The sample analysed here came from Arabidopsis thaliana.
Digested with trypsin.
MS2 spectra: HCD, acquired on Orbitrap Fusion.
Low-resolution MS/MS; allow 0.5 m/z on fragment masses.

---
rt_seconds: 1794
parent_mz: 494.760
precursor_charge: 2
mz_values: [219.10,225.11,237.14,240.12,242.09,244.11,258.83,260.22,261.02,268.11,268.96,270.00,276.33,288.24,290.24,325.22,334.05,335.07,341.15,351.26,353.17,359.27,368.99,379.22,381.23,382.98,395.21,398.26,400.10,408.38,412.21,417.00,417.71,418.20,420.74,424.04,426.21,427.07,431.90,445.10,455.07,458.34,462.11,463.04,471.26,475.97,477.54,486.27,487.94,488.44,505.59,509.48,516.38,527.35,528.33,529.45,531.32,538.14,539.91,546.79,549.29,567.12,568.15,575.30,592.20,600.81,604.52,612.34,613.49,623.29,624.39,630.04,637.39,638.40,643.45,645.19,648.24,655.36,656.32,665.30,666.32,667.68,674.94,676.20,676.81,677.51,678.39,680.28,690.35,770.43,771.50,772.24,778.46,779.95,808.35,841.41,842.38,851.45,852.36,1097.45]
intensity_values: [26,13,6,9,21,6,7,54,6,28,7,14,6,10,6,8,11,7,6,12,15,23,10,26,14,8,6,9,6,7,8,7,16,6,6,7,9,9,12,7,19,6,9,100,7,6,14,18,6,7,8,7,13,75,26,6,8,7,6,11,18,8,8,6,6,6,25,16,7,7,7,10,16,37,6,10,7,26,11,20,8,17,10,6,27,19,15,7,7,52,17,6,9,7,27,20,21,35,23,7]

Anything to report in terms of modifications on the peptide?
Yes, list oxidation on M1.

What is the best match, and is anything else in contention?
1. M(ox)ADQPAVLK [99%]

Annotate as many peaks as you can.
{"260.22": "y_2+ +LK", "359.27": "y_3+ +V", "527.35": "y_5+ +PA", "655.36": "y_6+ +Q", "770.43": "y_7+ +D", "841.41": "y_8+ +A", "219.10": "b_2+ +M(ox)A", "334.05": "b_3+ +D", "462.11": "b_4+ +Q", "842.38": "b_8+", "242.09": "y_2-H2O+", "341.15": "y_3-H2O+", "638.40": "y_6-NH3+", "445.10": "b_4-NH3+", "612.34": "b_6-H2O+", "528.33": "y_5+ iso1", "613.49": "b_6-H2O+ iso1", "656.32": "y_6+ iso1", "771.50": "y_7+ iso1"}

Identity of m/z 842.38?
The annotation at m/z 842.38 is b_8+, which stands for the first 8 residues (MADQPAVL), charge 1+.